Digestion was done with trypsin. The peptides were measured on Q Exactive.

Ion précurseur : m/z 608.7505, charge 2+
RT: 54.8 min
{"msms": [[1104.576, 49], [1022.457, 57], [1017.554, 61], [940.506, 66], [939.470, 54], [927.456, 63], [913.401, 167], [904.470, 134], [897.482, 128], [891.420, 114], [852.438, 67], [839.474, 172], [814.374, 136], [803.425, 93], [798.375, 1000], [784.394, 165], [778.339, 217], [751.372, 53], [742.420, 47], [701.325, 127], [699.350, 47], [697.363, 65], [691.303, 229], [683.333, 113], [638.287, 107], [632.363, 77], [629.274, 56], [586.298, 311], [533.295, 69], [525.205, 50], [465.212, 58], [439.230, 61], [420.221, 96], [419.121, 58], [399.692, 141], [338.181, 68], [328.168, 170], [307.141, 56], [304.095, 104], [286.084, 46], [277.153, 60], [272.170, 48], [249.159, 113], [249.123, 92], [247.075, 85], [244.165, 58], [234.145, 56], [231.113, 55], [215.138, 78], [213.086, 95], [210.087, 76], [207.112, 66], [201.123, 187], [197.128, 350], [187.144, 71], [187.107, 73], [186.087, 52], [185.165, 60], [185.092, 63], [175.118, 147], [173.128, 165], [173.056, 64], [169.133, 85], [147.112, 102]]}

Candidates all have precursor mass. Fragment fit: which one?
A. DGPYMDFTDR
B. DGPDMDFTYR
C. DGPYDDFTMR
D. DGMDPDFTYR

Best fit: D
Series b and y, matched ions: 2 for A, 6 for B, 2 for C and 11 for D.

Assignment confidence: confident, 99%
Peak annotations:
ion	m/z
b2	173.056
y1	175.118
b3-H2O	286.084
b3	304.095
y2	338.181
y6^2	399.692
b4	419.121
y3	439.230
y4	586.298
y5	701.325
y6	798.375
y7	913.401
Further peaks fit a co-eluting peptide: DLKPDNMLISNEGHIK (3+, m/z 608.65): y1 147.112, b6 683.333, y6 697.363, y7 784.394, b7 814.374, y8 897.482, b8 927.456